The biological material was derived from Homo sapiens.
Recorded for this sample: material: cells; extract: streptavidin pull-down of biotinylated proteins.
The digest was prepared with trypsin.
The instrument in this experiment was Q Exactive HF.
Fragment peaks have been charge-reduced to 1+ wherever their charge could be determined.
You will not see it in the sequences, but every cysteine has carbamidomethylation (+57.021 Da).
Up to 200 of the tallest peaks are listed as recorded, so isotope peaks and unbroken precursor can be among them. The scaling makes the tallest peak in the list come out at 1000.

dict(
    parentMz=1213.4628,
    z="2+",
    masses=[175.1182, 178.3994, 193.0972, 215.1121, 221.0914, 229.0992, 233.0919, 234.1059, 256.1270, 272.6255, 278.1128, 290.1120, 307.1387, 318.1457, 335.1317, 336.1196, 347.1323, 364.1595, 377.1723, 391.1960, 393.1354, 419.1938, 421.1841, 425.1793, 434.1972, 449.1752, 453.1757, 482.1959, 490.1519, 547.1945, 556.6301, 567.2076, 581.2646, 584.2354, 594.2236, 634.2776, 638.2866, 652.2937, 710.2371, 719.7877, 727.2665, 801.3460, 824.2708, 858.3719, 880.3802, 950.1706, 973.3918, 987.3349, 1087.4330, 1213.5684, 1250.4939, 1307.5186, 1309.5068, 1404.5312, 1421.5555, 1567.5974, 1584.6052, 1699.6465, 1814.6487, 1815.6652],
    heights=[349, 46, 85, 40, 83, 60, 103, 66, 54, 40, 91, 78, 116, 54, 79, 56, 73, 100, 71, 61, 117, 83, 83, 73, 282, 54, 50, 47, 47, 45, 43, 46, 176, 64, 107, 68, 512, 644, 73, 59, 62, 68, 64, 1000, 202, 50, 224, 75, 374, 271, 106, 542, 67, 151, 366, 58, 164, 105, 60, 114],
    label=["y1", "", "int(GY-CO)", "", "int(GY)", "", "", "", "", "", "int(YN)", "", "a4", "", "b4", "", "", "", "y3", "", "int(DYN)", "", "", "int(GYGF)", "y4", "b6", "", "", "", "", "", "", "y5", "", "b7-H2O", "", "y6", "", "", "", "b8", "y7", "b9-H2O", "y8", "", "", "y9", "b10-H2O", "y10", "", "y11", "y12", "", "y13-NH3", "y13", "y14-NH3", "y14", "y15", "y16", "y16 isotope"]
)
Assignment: GGGYGGYDDYNGYNDGYGFGSDR
Match probability: 0.99
Mods: none
Matched intensity: 67%
Bond coverage: 17 of 22
Protein match: Heterogeneous nuclear ribonucleoprotein H (HNRNPH1, P31943)
Residues: 237-259
Measured neutral mass: 2424.911 Da